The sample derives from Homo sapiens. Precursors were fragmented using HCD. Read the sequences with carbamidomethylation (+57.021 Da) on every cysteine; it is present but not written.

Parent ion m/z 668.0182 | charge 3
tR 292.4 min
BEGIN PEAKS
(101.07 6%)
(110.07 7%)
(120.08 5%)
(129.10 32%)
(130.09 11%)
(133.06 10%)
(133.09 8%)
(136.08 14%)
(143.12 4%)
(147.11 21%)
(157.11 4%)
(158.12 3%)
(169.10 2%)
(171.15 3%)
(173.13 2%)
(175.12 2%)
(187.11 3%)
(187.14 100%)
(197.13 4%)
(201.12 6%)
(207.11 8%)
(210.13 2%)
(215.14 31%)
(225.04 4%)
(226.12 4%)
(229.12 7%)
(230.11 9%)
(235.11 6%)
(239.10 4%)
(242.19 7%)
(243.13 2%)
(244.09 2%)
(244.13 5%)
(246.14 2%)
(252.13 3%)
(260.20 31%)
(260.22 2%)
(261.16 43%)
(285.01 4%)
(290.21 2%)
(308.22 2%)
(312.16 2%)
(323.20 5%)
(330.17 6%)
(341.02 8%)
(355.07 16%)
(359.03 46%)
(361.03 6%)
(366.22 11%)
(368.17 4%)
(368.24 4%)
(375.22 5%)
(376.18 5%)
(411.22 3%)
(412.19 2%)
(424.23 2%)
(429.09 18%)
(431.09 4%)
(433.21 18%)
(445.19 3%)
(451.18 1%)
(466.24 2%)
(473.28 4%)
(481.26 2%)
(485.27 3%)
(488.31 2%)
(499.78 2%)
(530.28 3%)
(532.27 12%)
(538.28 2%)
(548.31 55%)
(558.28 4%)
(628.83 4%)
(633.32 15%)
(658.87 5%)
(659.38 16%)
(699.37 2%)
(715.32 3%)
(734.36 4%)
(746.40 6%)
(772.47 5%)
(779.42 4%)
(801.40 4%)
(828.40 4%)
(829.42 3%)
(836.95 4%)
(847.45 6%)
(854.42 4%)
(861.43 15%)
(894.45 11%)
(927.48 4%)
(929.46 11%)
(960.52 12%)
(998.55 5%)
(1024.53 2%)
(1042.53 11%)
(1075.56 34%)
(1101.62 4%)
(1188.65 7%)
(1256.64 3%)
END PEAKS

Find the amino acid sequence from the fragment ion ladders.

In neutral form, the 3+ precursor at m/z 668.0182 has a mass of 2001.033 Da.

Reading from the C-terminal end, the y series starts at water plus a proton (19.018):
y1 147.11: +128.09 = K
y2 261.16: +114.05 = N
y3 376.18: +115.02 = perhaps D
y4 433.21: +57.03 = G
y5 532.27: +99.06 = V
y6 633.32: +101.05 = T
y7 746.40: +113.08 = L/I
y8 861.43: +115.03 = D
y9 960.52: +99.09 = V
From the last y ion to the whole peptide (MH+): 1041.52 = a gap of unknown composition

b-ion series, N-terminus onward, starting at 1.007 (a proton):
b2 215.14: +214.13 = possibly L/I + T
b3 330.17: +115.03 = D
b4 445.19: +115.02 = D
b5 558.28: +113.09 = L/I
b7 801.40: +243.12 = possibly D + K, or G + W, or R + S
b8 929.46: +128.06 = Q
b9 1042.53: +113.07 = L/I
b11 1256.64: +214.11 = possibly D + V

What the steps support is <gap 214.13>DDL<gap 243.12>QLVDLTVG<gap 115.02>NK; they leave the rest open. L = Leu or Ile.

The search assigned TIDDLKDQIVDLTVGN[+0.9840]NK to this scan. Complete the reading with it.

TI weighs 214.132, for the gap of 214.13.
KD weighs 243.122, for the gap of 243.12.
N[+0.9840] weighs 115.027, for the gap of 115.02.
The peptide's calculated mass is 2001.027 Da.

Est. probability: 0.95
Interpreted peaks:
187.14  a2
261.16  y2
129.10  y1-H2O
215.14  b2
147.11  y1
433.21  y4
633.32  y6
861.43  y8
532.27  y5
960.52  y9
1042.53  b9
130.09  y1-NH3
894.45  y16^2
929.46  b8
229.12  internal ID
242.19  internal LK
101.07  immonium Q
746.40  y7
201.12  internal TV
330.17  b3
376.18  y3
244.13  y2-NH3
628.83  b11^2
197.13  b2-H2O
558.28  b5
779.42  y14^2
836.95  y15^2
801.40  b7
530.28  a5
445.19  b4
485.27  internal LKDQ
1256.64  b11
173.13  internal TV-CO
312.16  b3-H2O
1024.53  b9-H2O
244.09  internal DQ